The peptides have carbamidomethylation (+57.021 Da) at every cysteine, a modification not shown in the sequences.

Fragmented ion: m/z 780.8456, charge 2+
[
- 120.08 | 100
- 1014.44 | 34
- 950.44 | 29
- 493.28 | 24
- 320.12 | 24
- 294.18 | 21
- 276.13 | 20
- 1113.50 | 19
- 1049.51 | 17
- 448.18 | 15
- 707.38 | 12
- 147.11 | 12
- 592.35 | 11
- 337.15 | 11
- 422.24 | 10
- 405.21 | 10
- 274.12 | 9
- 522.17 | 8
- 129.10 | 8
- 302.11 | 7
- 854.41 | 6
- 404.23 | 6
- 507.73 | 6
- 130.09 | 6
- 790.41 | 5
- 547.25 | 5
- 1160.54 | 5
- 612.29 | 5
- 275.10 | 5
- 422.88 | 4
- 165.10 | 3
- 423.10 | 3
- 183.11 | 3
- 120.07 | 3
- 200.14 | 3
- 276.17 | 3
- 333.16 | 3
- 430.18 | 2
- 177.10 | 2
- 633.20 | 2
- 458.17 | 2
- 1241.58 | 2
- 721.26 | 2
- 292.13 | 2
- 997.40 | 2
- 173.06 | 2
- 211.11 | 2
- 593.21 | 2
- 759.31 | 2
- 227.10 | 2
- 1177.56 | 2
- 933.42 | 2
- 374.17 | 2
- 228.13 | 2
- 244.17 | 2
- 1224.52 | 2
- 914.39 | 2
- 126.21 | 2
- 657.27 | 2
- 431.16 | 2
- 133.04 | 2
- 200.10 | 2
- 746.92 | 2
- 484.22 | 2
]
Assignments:
y1 +K	147.11
y2 +F	294.18
y3 +Q	422.24
y4 +A	493.28
y5 +V	592.35
y6 +D	707.38
y7 +M(+15.99)	854.41
y8 +C	1014.44
y8^2+	507.73
y9 +V	1113.50
b2 +DG	173.06
b3 +F	320.12
b4 +Q	448.18
b5 +V	547.25
y1-18	129.10
y1-17	130.09
y3-18	404.23
y3-17	405.21
y7-64	790.41
y8-64	950.44
y8-17	997.40
y9-64	1049.51
y10-64	1177.56
y10-18^2+	612.29
b3-18	302.11
b4-18	430.18
b4-17	431.16
a3	292.13
internal AQ	200.10
internal QV-28	200.14
internal QV	228.13
internal FQ	276.13
internal GFQ	333.16
internal CM(+15.99)D	423.10
internal VCM(+15.99)D	522.17
immonium F	120.08
immonium C(cam)	133.04
Rank 1: DGFQVCM(+15.99)DVAQFK (secure)
Modified residues: oxidation on M7
Theoretical neutral mass: 1559.6749 Da
Error: +1.2 ppm
Explained intensity: 85%
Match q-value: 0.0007
Protein match: Heat shock protein 26 (Hsp26, P02517)
Organism: Drosophila melanogaster
Measured neutral mass: 1559.677 Da

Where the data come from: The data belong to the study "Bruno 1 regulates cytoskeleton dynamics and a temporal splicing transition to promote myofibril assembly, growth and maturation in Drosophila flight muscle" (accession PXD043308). Species of origin: Drosophila melanogaster. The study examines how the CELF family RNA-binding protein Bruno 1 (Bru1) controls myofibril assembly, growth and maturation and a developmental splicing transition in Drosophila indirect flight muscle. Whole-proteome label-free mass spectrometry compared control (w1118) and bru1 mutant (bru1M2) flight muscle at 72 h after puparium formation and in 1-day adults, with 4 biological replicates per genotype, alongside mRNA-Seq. The digest was prepared with trypsin. Instrument = Q Exactive HF; fragmentation = HCD.